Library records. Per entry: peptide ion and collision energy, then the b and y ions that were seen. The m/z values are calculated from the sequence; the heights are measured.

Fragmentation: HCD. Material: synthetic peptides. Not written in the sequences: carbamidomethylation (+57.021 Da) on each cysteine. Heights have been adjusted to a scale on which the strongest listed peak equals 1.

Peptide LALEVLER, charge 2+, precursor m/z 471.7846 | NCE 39
  [175.1190, 0.67] <y1>
  [185.1284, 0.74] <b2>
  [298.2125, 0.05] <b3>
  [304.1616, 0.14] <y2>
  [417.2456, 0.32] <y3>
  [427.2551, 0.02] <b4>
  [516.3140, 0.98] <y4>
  [526.3235, 0.02] <b5>
  [645.3566, 0.95] <y5>
  [758.4407, 1.00] <y6>
  [829.4778, 0.65] <y7>

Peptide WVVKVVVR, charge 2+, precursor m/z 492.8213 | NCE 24
  [175.1190, 0.13] <y1>
  [274.1874, 0.04] <y2>
  [286.1550, 0.47] <b2>
  [300.7132, 0.02] <y5^2>
  [350.2474, 0.21] <y6^2>
  [373.2558, 0.09] <y3>
  [385.2234, 0.09] <b3>
  [399.7816, 0.14] <y7^2>
  [472.3242, 0.22] <y4>
  [513.3184, 0.02] <b4>
  [600.4191, 0.34] <y5>
  [612.3868, 0.03] <b5>
  [699.4875, 1.00] <y6>
  [798.5560, 0.08] <y7>
  [810.5236, 0.04] <b7>

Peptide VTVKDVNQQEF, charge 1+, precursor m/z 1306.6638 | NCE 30
  [543.3137, 0.86] <b5>
  [642.3821, 1.00] <b6>
  [756.4250, 0.36] <b7>
  [884.4836, 0.23] <b8>
  [1007.4792, 0.32] <y8>
  [1012.5422, 0.23] <b9>
  [1106.5476, 0.17] <y9>
  [1141.5848, 0.32] <b10>

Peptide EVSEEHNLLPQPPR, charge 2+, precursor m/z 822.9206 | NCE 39
  [175.1190, 0.31] <y1>
  [229.1183, 0.11] <b2>
  [272.1717, 0.08] <y2>
  [316.1503, 0.05] <b3>
  [369.2245, 0.51] <y3>
  [445.1929, 0.02] <b4>
  [497.2831, 0.05] <y4>
  [594.3358, 1.00] <y5>
  [707.4199, 0.36] <y6>
  [711.2944, 0.13] <b6>
  [820.5040, 0.34] <y7>
  [825.3373, 0.11] <b7>
  [934.5469, 0.51] <y8>
  [938.4214, 0.06] <b8>
  [1051.5055, 0.02] <b9>
  [1071.6058, 0.22] <y9>
  [1200.6484, 0.09] <y10>
  [1329.6909, 0.02] <y11>
  [1416.7230, 0.06] <y12>

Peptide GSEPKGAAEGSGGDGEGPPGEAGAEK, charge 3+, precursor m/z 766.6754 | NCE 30
  [145.0608, 0.05] <b2>
  [147.1128, 0.06] <y1>
  [274.1034, 0.03] <b3>
  [276.1554, 0.06] <y2>
  [347.1925, 0.04] <y3>
  [371.1561, 0.03] <b4>
  [379.6876, 0.08] <y8^2>
  [404.2140, 0.18] <y4>
  [428.2140, 0.87] <y9^2>
  [442.7090, 0.03] <b10^2>
  [456.7247, 0.22] <y10^2>
  [475.2511, 0.23] <y5>
  [486.2251, 0.03] <b11^2>
  [499.2511, 0.02] <b5>
  [543.2465, 0.04] <b13^2>
  [549.7567, 0.04] <y12^2>
  [556.2725, 0.03] <b6>
  [600.7600, 0.05] <b14^2>
  [604.2937, 0.05] <y6>
  [607.2702, 0.02] <y13^2>
  [627.3097, 0.09] <b7>
  [629.2708, 0.07] <b15^2>
  [635.7809, 0.02] <y14^2>
  [661.3151, 0.16] <y7>
  [664.2917, 0.03] <y15^2>
  [693.7921, 0.11] <b16^2>
  [698.3468, 0.18] <b8>
  [722.3028, 0.08] <b17^2>
  [758.3679, 0.71] <y8>
  [770.8292, 0.02] <b18^2>
  [827.3893, 0.15] <b9>
  [855.4207, 0.75] <y9>
  [884.4108, 0.11] <b10>
  [912.4421, 1.00] <y10>
  [971.4429, 0.11] <b11>
  [1012.9614, 0.03] <y23^2>
  [1028.4644, 0.06] <b12>
  [1041.4847, 0.09] <y11>
  [1085.4858, 0.07] <b13>
  [1098.5062, 0.11] <y12>
  [1200.5127, 0.10] <b14>
  [1213.5331, 0.04] <y13>
  [1257.5342, 0.03] <b15>
  [1270.5546, 0.02] <y14>
  [1386.5768, 0.09] <b16>
  [1443.5983, 0.10] <b17>

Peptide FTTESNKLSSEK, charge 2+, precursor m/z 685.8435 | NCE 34
  [147.1128, 0.52] <y1>
  [249.1234, 0.56] <b2>
  [276.1554, 0.17] <y2>
  [363.1874, 0.23] <y3>
  [450.2195, 0.36] <y4>
  [561.7855, 0.98] <y10^2>
  [563.3035, 0.24] <y5>
  [612.3093, 0.70] <y11^2>
  [691.3985, 0.15] <y6>
  [805.4414, 0.32] <y7>
  [892.4734, 0.77] <y8>
  [1021.5161, 0.52] <y9>
  [1122.5637, 1.00] <y10>
  [1223.6113, 0.20] <y11>